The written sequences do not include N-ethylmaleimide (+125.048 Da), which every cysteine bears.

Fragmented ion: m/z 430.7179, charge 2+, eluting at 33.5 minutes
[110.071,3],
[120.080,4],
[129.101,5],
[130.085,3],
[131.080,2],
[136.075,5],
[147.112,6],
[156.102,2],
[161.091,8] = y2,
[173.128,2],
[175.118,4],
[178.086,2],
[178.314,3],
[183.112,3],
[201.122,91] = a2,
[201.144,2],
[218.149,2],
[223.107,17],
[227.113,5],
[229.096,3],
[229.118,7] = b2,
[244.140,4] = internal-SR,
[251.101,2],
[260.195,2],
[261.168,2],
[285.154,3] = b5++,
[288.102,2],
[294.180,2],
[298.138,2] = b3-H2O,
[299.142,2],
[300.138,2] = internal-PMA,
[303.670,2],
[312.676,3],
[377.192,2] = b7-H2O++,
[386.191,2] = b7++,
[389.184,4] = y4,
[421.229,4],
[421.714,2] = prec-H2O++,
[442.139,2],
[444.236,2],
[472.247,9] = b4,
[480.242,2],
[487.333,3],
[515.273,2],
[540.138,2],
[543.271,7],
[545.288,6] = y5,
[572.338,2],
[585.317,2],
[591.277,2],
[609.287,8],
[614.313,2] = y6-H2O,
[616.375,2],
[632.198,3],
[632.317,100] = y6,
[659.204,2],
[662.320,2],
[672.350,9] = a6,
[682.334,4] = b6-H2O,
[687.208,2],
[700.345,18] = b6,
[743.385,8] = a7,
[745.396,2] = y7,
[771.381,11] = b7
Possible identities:
  DLSRPMAA | almost certain, 99%
Modifications: none
Calculated mass: 859.4222 Da
Mass error: -1.1 ppm
Intensity explained: 69%
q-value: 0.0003
Termini: one end was not made by the enzyme
Stretches of unproven order: none

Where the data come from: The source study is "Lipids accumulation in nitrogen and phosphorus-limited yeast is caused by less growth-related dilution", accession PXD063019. Species listed for the study: Yarrowia lipolytica and Rhodotorula toruloides. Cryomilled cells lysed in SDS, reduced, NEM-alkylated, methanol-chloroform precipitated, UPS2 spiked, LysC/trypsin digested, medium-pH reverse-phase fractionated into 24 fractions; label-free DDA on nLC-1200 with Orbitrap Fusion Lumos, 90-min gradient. Sample conditions: strain: IFO0880; material: cells; method: label-free data-dependent acquisition, Orbitrap Fusion Lumos. Proteins were digested with trypsin. Ion dissociation was performed by HCD.